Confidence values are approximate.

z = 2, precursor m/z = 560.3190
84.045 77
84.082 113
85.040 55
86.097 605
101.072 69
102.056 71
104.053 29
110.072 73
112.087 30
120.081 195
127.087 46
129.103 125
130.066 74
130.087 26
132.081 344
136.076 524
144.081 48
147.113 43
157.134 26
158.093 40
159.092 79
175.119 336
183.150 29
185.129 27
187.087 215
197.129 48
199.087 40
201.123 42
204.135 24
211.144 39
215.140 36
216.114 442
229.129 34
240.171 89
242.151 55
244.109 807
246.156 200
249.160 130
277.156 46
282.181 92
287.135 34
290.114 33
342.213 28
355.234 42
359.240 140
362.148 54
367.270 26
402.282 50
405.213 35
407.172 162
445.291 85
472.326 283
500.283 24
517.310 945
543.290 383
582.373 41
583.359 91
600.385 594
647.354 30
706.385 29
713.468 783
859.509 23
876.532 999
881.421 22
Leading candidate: GWYLQLLAR
ID confidence: confident
Modifications: none; Mass error: -0.2 ppm; Neutral mass: 1118.623 Da; Residues whose order the peaks leave open: G1-W2
Labelled peaks: y1 (175.119), y2 (246.156), y3 (359.240), y4 (472.326), y5 (600.385), y6 (713.468), y7 (876.532), b2 (244.109), b3 (407.172), y1-17 (158.093), y2-17 (229.129), y3-17 (342.213), y5-17 (583.359), y7-17 (859.509), a2 (216.114), int. LA-28 (157.134), int. LA (185.129), int. LQ (242.151), int. YL-28 (249.160), int. YL (277.156), int. LQL (355.234), int. YLQ (405.213), imm(Q-17) (84.045), imm(L/I) (86.097), imm(Q) (101.072), imm(R-17) (112.087), imm(Y) (136.076), imm(W) (159.092)

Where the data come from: Material from Enterobacter cloacae was analysed. Protease used: trypsin. The instrument used was Q Exactive Plus. Where isotope peaks gave a fragment's charge, it was converted to its singly charged m/z.